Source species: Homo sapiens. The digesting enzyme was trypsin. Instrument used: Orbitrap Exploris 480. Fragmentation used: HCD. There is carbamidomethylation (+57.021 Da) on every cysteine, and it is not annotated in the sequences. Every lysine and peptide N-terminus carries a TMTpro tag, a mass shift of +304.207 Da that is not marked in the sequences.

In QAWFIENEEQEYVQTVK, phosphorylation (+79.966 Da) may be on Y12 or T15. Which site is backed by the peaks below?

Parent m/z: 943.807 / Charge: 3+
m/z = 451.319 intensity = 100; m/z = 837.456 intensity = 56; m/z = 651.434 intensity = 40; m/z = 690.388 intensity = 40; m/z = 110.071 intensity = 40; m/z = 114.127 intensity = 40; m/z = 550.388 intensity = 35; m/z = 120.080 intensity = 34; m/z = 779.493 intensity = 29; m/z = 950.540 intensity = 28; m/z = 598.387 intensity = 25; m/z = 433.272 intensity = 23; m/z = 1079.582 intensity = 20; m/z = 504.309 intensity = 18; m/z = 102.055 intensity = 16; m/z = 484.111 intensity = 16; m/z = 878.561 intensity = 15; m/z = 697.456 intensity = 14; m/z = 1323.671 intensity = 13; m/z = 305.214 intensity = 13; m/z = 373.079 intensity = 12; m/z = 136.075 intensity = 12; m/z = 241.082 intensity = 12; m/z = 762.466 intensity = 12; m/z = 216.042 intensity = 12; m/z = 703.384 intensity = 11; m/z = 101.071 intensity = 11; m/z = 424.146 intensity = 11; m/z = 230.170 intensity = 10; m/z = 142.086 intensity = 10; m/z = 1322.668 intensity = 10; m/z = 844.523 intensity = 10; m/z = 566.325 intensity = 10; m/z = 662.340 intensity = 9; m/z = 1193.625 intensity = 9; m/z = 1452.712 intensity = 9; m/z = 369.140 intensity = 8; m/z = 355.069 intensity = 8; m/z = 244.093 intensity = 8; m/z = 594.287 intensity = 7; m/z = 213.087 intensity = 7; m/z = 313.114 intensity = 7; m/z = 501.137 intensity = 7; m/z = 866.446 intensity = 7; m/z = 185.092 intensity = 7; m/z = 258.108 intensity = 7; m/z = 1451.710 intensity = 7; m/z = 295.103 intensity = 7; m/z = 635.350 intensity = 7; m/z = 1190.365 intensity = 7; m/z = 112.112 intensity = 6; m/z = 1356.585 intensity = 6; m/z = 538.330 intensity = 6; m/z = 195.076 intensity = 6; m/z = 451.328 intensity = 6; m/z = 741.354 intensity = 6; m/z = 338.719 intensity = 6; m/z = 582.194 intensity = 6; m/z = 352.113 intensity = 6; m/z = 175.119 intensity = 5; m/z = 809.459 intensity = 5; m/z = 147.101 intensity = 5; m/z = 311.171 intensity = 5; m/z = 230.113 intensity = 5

It is Y12, and not T15, that fits y3 at 651.434, y4 at 779.493 and y5 at 878.561. The modification is on Y12: QAWFIENEEQEY(+79.97)VQTVK.

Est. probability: 0.99
Peak assignments:
101.07  immonium Q
102.06  immonium E
120.08  immonium F
136.08  immonium Y
216.04  immonium Y(ph)
230.11  internal QT
244.09  internal EN
258.11  internal EQ
305.21  tag ion
355.07  internal EY(+79.97)-H2O
373.08  internal EY(+79.97)
433.27  b1
451.32  y1
501.14  internal QEY(+79.97)
504.31  b2
550.39  y2
651.43  y3
690.39  b3
762.47  y4-NH3
779.49  y4
809.46  a4
837.46  b4
878.56  y5
950.54  b5
1079.58  b6
1193.63  b7
1322.67  b8
1323.67  b8 isotope
1451.71  b9
1452.71  b9 isotope